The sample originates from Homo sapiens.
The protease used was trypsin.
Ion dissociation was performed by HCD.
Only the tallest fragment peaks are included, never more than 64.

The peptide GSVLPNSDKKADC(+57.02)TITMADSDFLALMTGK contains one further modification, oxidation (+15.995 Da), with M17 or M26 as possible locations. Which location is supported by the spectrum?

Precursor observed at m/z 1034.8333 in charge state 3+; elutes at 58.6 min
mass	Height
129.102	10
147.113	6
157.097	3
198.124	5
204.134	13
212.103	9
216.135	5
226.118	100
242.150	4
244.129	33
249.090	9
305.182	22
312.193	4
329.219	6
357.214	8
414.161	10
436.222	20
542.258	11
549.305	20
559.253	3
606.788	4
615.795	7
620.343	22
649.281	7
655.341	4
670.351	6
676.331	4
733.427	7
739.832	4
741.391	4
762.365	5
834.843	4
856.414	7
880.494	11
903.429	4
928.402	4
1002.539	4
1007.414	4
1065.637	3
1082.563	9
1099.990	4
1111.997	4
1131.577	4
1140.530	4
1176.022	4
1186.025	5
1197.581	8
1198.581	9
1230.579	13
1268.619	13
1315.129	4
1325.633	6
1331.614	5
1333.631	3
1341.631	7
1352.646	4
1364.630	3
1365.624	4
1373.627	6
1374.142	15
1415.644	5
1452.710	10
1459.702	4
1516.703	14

A modification at M17 accounts for y4 at 436.222, y6 at 620.343 and y12 at 1268.619, whereas one at M26 does not. Site assignment: M17 (GSVLPNSDKKADC(+57.02)TITM(+15.99)ADSDFLALMTGK).

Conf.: 99%
Assigned peaks: 226.118 is b3-H2O, 244.129 is b3, 305.182 is y3, 620.343 is y6, 549.305 is y5, 436.222 is y4, 1516.703 is y14, 204.134 is y2, 1268.619 is y12, 542.258 is PNSDK internal, 880.494 is y8, 1452.710 is y14-CH4SO, 129.102 is y1-H2O, 414.161 is PNSD internal, 1082.563 is y10, 1198.581 is y11 iso1, 212.103 is PN internal, 249.090 is TM(+15.99) internal, 1197.581 is y11, 357.214 is b4, 733.427 is y7, 329.219 is a4, 670.351 is PNSDKK internal, 1325.633 is b25-NH3^2+, 1373.627 is y25^2+, 147.113 is y1, 1415.644 is y13, 216.135 is a3, 655.341 is b7, 1111.997 is b21^2+, 1364.630 is y25-H2O^2+